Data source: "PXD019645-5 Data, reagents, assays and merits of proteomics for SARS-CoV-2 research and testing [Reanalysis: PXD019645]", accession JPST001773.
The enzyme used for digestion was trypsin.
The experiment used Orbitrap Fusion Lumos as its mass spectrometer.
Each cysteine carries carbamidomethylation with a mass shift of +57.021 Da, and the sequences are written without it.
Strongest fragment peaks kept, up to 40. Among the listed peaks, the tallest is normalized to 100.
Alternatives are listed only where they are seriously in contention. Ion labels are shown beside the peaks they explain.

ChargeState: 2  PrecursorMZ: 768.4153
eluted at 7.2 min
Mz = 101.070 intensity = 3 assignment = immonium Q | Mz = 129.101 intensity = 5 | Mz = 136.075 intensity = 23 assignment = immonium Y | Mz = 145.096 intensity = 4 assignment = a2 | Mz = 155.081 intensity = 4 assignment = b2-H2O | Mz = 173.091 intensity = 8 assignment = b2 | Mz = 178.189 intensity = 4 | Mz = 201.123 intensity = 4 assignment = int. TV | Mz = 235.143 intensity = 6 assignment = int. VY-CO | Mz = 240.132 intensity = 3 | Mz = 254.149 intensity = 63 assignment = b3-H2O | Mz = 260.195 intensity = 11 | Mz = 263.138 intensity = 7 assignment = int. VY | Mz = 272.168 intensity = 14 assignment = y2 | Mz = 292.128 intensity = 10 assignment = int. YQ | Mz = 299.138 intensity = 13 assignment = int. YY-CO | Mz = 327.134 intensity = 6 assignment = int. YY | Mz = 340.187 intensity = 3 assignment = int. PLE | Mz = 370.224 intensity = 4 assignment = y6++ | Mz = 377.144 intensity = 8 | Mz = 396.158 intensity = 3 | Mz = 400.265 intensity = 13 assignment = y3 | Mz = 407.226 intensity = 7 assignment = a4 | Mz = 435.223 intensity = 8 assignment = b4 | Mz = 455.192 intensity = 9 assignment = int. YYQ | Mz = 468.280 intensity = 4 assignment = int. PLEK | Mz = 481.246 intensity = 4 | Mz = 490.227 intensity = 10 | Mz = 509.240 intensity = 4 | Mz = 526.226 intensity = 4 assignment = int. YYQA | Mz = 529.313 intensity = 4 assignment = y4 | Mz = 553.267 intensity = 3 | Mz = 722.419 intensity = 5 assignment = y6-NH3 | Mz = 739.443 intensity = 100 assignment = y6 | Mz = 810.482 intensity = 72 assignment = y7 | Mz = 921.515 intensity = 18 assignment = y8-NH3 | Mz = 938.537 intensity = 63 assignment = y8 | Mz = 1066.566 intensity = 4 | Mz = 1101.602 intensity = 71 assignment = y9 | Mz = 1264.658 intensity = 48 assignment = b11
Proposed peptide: ATVYYQAPLEKPR (confident, 99%)
Precursor error: +1.1 ppm
Intensity explained: 91%
Cleavages seen: 8 of 12
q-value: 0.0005